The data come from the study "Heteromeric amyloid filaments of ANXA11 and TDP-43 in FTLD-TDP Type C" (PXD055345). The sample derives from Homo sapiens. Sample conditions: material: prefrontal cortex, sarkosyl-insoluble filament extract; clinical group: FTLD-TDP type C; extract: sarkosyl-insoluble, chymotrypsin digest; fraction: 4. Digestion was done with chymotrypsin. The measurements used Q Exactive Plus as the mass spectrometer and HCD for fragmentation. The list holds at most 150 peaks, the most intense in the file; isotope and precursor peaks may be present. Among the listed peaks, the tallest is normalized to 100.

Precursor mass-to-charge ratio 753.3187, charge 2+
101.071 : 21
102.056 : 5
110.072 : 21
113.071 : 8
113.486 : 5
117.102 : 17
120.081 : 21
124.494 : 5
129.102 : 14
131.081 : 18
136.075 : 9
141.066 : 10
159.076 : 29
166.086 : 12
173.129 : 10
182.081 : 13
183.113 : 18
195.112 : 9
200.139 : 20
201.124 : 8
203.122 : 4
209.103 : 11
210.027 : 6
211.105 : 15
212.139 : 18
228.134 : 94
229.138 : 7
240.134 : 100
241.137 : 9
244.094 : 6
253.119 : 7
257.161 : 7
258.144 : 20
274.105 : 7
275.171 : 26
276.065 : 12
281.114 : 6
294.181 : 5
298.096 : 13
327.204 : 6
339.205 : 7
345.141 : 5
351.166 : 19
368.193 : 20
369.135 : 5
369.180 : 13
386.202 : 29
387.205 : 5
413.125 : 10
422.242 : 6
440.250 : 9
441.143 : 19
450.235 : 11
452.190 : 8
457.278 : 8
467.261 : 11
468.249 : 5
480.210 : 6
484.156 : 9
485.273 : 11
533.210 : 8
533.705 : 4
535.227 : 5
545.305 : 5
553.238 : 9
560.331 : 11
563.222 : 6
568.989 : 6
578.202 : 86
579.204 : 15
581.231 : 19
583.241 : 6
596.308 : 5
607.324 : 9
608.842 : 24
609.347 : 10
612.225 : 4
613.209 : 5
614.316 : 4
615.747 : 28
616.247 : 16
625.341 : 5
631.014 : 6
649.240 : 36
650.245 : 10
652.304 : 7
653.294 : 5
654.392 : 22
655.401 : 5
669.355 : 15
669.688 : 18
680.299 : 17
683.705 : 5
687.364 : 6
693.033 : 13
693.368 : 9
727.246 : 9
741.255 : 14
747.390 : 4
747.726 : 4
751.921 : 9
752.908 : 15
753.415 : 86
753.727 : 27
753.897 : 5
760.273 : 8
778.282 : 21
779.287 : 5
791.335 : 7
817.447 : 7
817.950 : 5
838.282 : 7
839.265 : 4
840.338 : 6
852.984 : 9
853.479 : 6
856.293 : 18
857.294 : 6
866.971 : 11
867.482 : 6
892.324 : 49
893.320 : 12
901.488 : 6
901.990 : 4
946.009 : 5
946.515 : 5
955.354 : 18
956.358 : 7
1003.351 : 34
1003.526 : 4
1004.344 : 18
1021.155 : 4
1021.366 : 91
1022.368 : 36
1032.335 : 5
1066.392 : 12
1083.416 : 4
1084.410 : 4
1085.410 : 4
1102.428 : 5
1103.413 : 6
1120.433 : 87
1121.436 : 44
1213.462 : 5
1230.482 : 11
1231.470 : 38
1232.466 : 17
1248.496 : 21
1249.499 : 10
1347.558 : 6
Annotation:
ion	m/z
y1	166.086
y2	281.114
y3	441.143
y4	578.202
y5	649.240
y6	778.282
y7	892.324
y8	1021.366
y9	1120.433
y10	1248.496
y11	1347.558
b2	159.076
b3	258.144
b4	386.202
b5	485.273
b6	614.316
y6-H2O	760.273
y8-H2O	1003.351
y9-H2O	1102.428
y9-NH3	1103.413
y10-H2O	1230.482
y10-NH3	1231.470
y10-H2O^2	615.747
b2-H2O	141.066
b3-H2O	240.134
b4-H2O	368.193
b4-NH3	369.180
b5-H2O	467.261
b5-NH3	468.249
b6-H2O	596.308
a2	131.081
a5	457.278
internal-TV-CO	173.129
internal-TV-H2O	183.113
internal-VQ-CO	200.139
internal-TV	201.124
internal-AH	209.103
internal-VQ	228.134
internal-EN	244.094
internal-C[Carbamidomethyl]D	276.065
internal-HC[Carbamidomethyl]	298.096
internal-VQV	327.204
internal-AHC[Carbamidomethyl]	369.135
internal-HC[Carbamidomethyl]D	413.125
internal-NEAH	452.190
immonium Q	101.071
immonium E	102.056
immonium H	110.072
immonium F	120.081
internal-VQ isotope	229.138
b3-H2O isotope	241.137
b4 isotope	387.205
y4 isotope	579.204
y10-H2O^2 isotope	616.247
y5 isotope	650.245
y6 isotope	779.287
y7 isotope	893.320
y8 isotope	1022.368
y9 isotope	1121.436
y10-NH3 isotope	1232.466
y10 isotope	1249.499
Sequence: GTVQVENEAHC[Carbamidomethyl]DF
Match probability: 99%
Other possibilities: none close
Chemical formula: C62H92N18O24S; Calculated monoisotopic mass: 1504.6253 Da; Share of listed intensity explained: 60%; Bond coverage: 11 of 12; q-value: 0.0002; Taxon: Homo sapiens